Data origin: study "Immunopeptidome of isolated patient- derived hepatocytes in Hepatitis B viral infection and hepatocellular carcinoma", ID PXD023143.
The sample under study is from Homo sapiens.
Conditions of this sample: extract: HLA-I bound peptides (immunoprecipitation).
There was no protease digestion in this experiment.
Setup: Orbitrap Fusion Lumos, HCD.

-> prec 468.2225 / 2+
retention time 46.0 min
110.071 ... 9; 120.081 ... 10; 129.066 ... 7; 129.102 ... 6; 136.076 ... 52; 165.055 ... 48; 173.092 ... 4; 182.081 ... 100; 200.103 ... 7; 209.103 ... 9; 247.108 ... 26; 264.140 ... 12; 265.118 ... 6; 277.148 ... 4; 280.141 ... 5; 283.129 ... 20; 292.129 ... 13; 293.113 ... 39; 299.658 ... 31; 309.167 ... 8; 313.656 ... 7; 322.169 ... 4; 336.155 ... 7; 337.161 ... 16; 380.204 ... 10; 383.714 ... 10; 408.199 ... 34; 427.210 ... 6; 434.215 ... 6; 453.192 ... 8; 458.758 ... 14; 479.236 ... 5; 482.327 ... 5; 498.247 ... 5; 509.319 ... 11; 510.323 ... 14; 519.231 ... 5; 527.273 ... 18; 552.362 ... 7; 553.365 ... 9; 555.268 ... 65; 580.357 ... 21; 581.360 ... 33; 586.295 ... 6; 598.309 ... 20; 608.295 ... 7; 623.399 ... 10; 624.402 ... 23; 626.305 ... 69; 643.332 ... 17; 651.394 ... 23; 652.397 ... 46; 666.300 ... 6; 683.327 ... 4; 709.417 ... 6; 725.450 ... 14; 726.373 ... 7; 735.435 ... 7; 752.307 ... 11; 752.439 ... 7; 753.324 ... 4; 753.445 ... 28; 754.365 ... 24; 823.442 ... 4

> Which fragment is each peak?
182.081 is y1, 129.066 is b2, 200.103 is b3, 337.161 is b4, 408.199 is b5, 555.268 is b6, 626.305 is b7, 313.656 is b7++, 754.365 is b8, 292.129 is y2-H2O, 293.113 is y2-NH3, 608.295 is b7-H2O, 309.167 is a4, 380.204 is a5, 527.273 is a6, 598.309 is a7, 726.373 is a8, 209.103 is int(AH), 280.141 is int(AAH), 427.210 is int(AHAF), 110.071 is imm H, 120.081 is imm F, 136.076 is imm Y

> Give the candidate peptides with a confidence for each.
GAAHAFAQY (secure, 99%)